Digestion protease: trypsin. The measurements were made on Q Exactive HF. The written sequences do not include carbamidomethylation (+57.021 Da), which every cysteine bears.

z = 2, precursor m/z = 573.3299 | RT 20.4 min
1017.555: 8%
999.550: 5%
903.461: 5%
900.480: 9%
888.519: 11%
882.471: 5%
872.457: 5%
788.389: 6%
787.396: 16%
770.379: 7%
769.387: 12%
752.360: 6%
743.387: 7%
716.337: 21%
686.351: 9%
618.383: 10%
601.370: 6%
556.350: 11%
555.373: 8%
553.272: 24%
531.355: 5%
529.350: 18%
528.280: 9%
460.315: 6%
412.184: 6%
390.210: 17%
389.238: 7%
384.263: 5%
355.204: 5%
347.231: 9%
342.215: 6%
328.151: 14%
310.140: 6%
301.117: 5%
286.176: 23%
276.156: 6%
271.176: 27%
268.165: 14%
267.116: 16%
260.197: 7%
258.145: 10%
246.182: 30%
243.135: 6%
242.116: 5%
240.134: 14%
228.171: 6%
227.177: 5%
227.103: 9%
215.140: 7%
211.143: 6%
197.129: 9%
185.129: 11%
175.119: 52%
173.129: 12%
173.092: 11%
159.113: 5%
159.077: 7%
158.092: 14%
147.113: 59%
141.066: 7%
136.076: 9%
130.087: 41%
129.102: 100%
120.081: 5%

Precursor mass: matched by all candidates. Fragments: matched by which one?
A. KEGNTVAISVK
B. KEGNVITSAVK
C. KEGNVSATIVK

The answer is KEGNVSATIVK, option C. A count of matched b and y ions gives 7 for A, 9 for B and 13 for C.

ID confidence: near certain
Interpreted peaks:
  147.113 y1+
  246.182 y2+
  460.315 y4+
  531.355 y5+
  618.383 y6+
  888.519 y9+
  1017.555 y10+
  258.145 b2+
  528.280 b5+
  686.351 b7+
  787.396 b8+
  900.480 b9+
  999.550 b10+
  129.102 y1-H2O+
  130.087 y1-NH3+
  228.171 y2-H2O+
  240.134 b2-H2O+
  412.184 b4-NH3+
  769.387 b8-H2O+
  882.471 b9-H2O+
  268.165 int ATI-H2O
  286.176 int ATI
Probably mixed in: ADNQYYGTGR, 2+, precursor 572.75. Ions: y1+ 175.119, b3+ 301.117, y4+ 390.210, y5+ 553.272, y6+ 716.337